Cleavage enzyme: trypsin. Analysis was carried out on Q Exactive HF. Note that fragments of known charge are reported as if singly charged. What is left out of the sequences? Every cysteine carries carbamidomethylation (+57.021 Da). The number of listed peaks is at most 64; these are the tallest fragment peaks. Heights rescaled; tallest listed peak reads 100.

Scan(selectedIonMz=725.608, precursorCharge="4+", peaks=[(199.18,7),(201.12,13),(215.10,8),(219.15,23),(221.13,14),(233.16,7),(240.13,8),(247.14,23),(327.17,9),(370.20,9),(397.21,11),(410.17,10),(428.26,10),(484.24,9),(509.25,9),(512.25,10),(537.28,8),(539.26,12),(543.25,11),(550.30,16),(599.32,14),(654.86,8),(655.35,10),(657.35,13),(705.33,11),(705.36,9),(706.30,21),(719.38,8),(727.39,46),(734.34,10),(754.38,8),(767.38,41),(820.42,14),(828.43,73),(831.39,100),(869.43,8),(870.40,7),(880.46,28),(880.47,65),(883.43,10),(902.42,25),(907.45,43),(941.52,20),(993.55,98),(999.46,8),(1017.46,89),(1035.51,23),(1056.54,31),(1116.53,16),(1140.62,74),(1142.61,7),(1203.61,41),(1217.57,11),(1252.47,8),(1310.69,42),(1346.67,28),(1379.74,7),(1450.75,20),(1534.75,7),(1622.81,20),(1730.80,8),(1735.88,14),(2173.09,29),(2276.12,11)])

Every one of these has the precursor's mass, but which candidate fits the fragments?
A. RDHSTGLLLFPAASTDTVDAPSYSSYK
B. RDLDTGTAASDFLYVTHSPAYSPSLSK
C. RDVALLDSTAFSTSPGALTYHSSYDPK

A, which is RDHSTGLLLFPAASTDTVDAPSYSSYK.

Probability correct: 0.99
Annotated peaks: [(201.12, "internal TV"), (215.10, "internal VD"), (240.13, "internal PAA"), (327.17, "internal PAAS"), (397.21, "y3"), (484.24, "y4"), (543.25, "internal PAASTD"), (654.86, "b12^2+"), (734.34, "y6"), (767.38, "b7"), (831.39, "y7"), (880.47, "b8"), (902.42, "y8"), (993.55, "b9"), (1017.46, "y9"), (1116.53, "y10"), (1140.62, "b10"), (1217.57, "y11"), (1379.74, "b13")]